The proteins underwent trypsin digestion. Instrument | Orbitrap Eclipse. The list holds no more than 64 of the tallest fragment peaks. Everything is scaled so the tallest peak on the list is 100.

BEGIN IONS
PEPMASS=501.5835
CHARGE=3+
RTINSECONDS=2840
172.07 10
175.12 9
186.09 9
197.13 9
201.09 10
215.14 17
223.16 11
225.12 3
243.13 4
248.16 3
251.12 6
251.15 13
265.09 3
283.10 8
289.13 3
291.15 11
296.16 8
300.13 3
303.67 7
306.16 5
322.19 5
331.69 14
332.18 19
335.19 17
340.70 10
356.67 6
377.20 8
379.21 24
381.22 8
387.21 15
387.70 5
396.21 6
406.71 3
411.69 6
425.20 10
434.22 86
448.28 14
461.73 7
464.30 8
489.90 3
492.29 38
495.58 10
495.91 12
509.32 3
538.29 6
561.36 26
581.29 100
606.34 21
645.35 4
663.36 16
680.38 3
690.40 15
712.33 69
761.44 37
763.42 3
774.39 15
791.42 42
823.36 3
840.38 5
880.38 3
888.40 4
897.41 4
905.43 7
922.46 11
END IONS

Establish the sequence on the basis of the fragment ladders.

At charge 3+, a precursor m/z of 501.5835 gives a neutral mass of 1501.729 Da.

Beginning at water plus a proton (19.018), read the y ions from the C-terminus:
y1 175.12: +156.10 = R
y2 306.16: +131.04 = M
y3 377.20: +71.04 = A
y4 434.22: +57.02 = G
y5 581.29: +147.07 = F
y6 712.33: +131.04 = M
y7 840.38: +128.05 = Q
y8 897.41: +57.03 = G
Gap from the last y ion to MH+: 605.33 = a gap, left open

The b series is read from the N-terminus and starts from a proton (1.007):
b2 251.15: +250.14 = possibly H + L/I
b3 322.19: +71.04 = A
b4 379.21: +57.02 = G
b5 492.29: +113.08 = L/I
b6 606.34: +114.05 = N
b7 663.36: +57.02 = G
b8 791.42: +128.06 = Q
b9 922.46: +131.04 = M

From these steps alone: [250.14 Da]AGLNGQMFGAMR. L = Leu or Ile.

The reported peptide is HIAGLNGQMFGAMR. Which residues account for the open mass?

250.14: HI, 250.143 by calculation
Its calculated mass is 1501.728 Da, and the precursor gives 1501.729.

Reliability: 0.99
Fragment assignments:
175.12	y1
306.16	y2
377.20	y3
434.22	y4
581.29	y5
291.15	y5^2
712.33	y6
356.67	y6^2
840.38	y7
897.41	y8
251.15	b2
322.19	b3
379.21	b4
492.29	b5
606.34	b6
303.67	b6^2
663.36	b7
332.18	b7^2
791.42	b8
396.21	b8^2
922.46	b9
461.73	b9^2
289.13	y2-NH3
823.36	y7-NH3
880.38	y8-NH3
645.35	b7-H2O
774.39	b8-NH3
387.21	b8-H2O^2
387.70	b8-NH3^2
905.43	b9-NH3
223.16	a2
464.30	a5
763.42	a8
495.58	prec-H2O^3
172.07	NG internal
186.09	GQ internal
300.13	NGQ internal
495.91	prec-H2O^3 iso1